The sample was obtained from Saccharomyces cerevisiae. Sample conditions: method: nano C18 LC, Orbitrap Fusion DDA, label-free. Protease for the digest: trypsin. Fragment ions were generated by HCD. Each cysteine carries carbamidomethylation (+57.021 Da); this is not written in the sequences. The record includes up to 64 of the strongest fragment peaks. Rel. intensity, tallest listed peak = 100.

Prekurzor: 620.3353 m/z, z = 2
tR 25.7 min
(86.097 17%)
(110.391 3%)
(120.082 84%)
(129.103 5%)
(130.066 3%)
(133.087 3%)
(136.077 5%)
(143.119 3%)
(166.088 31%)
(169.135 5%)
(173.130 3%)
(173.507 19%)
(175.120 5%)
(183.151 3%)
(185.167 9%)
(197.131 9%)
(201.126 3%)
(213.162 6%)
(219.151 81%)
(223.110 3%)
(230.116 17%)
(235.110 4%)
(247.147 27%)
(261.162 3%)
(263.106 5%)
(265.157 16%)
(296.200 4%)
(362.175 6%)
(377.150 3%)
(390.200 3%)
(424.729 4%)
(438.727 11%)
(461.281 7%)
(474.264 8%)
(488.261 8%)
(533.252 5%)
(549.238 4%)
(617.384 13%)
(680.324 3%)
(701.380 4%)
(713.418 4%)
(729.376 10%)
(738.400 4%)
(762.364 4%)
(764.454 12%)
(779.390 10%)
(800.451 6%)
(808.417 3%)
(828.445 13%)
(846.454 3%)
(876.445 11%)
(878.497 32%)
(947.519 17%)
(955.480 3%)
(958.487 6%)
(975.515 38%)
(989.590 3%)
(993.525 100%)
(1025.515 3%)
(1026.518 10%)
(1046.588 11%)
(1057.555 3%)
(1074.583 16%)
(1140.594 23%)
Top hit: VFDNFRPVVF, probability 99%
Modified residues: none
Molecular formula: C61H86N14O14
Backbone bonds with an ion: 9 of 9
Species: Saccharomyces cerevisiae
Neutral mass: 1238.656 Da
Cleavage: one end was not made by the enzyme
Stretches of unproven order: none
Fragment matches: 166.088 [y1]; 265.157 [y2]; 461.281 [y4]; 617.384 [y5]; 764.454 [y6]; 878.497 [y7]; 993.525 [y8]; 1140.594 [y9]; 247.147 [b2]; 362.175 [b3]; 779.390 [b6]; 390.200 [b6(2+)]; 876.445 [b7]; 438.727 [b7(2+)]; 975.515 [b8]; 488.261 [b8(2+)]; 1074.583 [b9]; 762.364 [b6-NH3]; 958.487 [b8-NH3]; 1057.555 [b9-NH3]; 219.151 [a2]; 947.519 [a8]; 1046.588 [a9]; 169.135 [int(PV-CO)]; 197.131 [int(PV)]; 235.110 [int(FD-CO)]; 263.106 [int(FD)]; 296.200 [int(PVV)]; 377.150 [int(FDN)]; 533.252 [int(DNFR)]; 120.082 [imm. F]